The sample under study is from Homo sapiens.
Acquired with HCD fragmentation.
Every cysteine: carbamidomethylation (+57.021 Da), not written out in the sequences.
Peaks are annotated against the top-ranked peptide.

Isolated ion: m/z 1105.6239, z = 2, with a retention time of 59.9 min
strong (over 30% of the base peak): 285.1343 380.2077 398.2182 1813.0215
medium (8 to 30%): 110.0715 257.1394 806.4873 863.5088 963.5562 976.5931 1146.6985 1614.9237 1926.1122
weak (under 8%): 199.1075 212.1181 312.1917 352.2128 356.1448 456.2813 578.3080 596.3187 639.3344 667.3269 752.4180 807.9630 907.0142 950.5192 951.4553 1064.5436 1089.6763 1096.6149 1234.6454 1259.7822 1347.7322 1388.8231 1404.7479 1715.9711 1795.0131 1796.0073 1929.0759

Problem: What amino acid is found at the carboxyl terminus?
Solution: Leucine or isoleucine, L/I.

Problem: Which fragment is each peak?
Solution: 456.2813: y4, 806.4873: y7 +PPR, 863.5088: y8 +G, 976.5931: y9 +L, 1089.6763: y10 +L, 1146.6985: y11 +G, 1259.7822: y12 +L, 1388.8231: y13 +E, 1614.9237: y15 +PE, 807.9630: y15²⁺, 1715.9711: y16 +T, 1813.0215: y17 +P, 907.0142: y17²⁺, 1926.1122: y18 +L, 963.5562: y18²⁺, 285.1343: b2 +HF, 398.2182: b3 +L, 596.3187: b5 +PT, 951.4553: b8 +PEE, 1064.5436: b9 +L, 1234.6454: b11 +GL, 1347.7322: b12 +L, 1404.7479: b13 +G, 1795.0131: y17-H2O, 1796.0073: y17-NH3, 380.2077: b3-H2O, 578.3080: b5-H2O, 257.1394: a2, 1096.6149: p-H2O²⁺, 199.1075: int PT, 312.1917: int LPT, 356.1448: int PEE, 639.3344: int PEELGL, 667.3269: int PTPEEL, 110.0715: imm H

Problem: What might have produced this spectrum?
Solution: {"HFLPTPEELGLLGPPRPQVL": "99%"}

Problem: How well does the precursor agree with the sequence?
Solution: theoretical_mz=1105.6202; error=+3.3 ppm.